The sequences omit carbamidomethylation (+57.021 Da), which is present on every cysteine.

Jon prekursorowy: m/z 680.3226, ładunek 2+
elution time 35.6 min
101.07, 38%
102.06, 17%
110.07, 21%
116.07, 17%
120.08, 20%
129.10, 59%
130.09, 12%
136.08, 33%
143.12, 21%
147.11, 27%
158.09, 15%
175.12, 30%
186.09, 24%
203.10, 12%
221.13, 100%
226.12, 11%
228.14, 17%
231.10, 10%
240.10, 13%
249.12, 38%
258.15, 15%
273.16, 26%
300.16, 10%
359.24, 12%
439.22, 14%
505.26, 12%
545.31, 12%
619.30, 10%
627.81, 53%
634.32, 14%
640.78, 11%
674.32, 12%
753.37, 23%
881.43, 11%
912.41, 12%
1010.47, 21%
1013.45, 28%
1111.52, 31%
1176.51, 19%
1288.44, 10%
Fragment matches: y1 +K 147.11, y3 +YE 439.22, y6 +SNI 753.37, y7 +Q 881.43, y8 +E 1010.47, y9 +T 1111.52, b2 +TF 249.12, y1-H2O 129.10, y1-NH3 130.09, y2-H2O 258.15, a2 221.13, imm. Q 101.07, imm. E 102.06, imm. F 120.08, imm. Y 136.08
Shortlist:
1) TFTEQSNIYEK [90%]
Mods: none; Formula: C60H90N14O22; Mass error: -3.5 ppm; Backbone bonds with an ion: 6 of 10; Taxon: Mus musculus

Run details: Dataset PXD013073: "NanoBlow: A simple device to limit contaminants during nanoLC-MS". This sample is of Mus musculus origin. Whole mouse brain lysed in SDC, reduced/alkylated, trypsin digested, HLB-SPE cleanup; Easy-nLC 1000 with 7 cm C18-AQ column, 12 or 120 min gradients, Q Exactive positive mode, top-15 DDA HCD. Experimental condition: material: brain tryptic digest; dose: 100 ng peptide injected. Digestion was done with trypsin. Spectra were recorded on Q Exactive using HCD fragmentation.